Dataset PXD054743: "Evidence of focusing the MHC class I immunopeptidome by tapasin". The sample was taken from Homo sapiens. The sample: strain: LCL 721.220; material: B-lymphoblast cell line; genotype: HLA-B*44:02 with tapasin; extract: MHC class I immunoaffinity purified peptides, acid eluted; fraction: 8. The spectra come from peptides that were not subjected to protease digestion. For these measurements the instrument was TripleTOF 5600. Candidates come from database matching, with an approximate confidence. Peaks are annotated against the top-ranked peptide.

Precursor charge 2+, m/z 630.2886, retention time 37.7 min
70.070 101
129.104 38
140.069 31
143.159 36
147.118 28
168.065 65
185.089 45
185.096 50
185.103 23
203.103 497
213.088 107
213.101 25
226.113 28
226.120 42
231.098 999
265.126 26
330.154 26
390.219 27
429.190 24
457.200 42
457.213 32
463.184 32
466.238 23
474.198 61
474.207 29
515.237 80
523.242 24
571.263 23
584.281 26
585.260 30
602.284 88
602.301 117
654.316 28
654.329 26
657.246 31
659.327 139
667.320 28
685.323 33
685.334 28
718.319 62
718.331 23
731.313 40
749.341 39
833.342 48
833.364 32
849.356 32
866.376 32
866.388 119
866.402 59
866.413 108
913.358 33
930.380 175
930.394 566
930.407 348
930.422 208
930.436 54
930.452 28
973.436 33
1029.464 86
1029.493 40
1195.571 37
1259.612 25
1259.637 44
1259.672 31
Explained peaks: 457.213 = y3 +KM(+15.99)Y, 571.263 = y4 +N, 718.319 = y5 +F, 833.342 = y6 +D, 930.407 = y7 +P, 1029.464 = y8 +V, 515.237 = y8^2, 231.098 = b2 +TE, 466.238 = b8^2, 654.329 = y5-64, 866.402 = y7-64, 913.358 = y7-17, 457.200 = y7-17^2, 213.088 = b2-18, 203.103 = a2, 474.198 = internal-PDFN
Best match: TEVPDFNKM(+15.99)Y (prob. 99%)
Mods: oxidation on M9; Formula: C56H82N12O19S; Calculated mass: 1258.5540 Da; From protein: Thioredoxin-like protein 4A (TXNL4A, P83876); Neutral mass: 1258.563 Da